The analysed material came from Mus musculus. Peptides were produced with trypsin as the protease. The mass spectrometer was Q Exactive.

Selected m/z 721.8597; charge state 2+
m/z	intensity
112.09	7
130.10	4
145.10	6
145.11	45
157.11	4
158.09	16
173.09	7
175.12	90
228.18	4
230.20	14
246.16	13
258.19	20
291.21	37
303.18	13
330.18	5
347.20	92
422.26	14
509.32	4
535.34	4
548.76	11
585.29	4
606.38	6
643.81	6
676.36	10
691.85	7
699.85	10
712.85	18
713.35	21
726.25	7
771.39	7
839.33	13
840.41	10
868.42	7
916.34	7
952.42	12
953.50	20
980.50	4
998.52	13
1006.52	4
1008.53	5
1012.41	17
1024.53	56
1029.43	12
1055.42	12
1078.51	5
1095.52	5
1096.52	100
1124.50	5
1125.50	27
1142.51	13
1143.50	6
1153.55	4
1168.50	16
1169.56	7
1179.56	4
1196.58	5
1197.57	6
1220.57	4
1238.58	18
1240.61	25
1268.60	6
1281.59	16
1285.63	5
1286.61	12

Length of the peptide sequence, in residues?
It has 13 residues.

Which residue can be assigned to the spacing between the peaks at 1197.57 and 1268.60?
The match is alanine (A): gap 71.03, residue mass 71.04.

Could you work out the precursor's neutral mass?
The m/z less the proton mass (1.00728), all multiplied by 2, is 1441.705 Da.

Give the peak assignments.
y1 175.12, y3 303.18, y11 1096.52, y11²⁺ 548.76, b1 246.16, b2 347.20, b9 980.50, b11 1197.57, b12 1268.60, y1-H2O 157.11, y1-NH3 158.09, y11-H2O 1078.51, b11-H2O 1179.56, a11 1169.56, a12 1240.61, precursor-H2O²⁺ 712.85, precursor-NH3²⁺ 713.35, int. TA-CO 145.10, int. TA 173.09, immonium R-NH3 112.09, whole tag 145.11

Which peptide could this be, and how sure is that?
(+144.10)-TTAAATAFTC(+57.02)GAR, 0.95

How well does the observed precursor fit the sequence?
The expected m/z is 721.8626, making the error -3.9 ppm.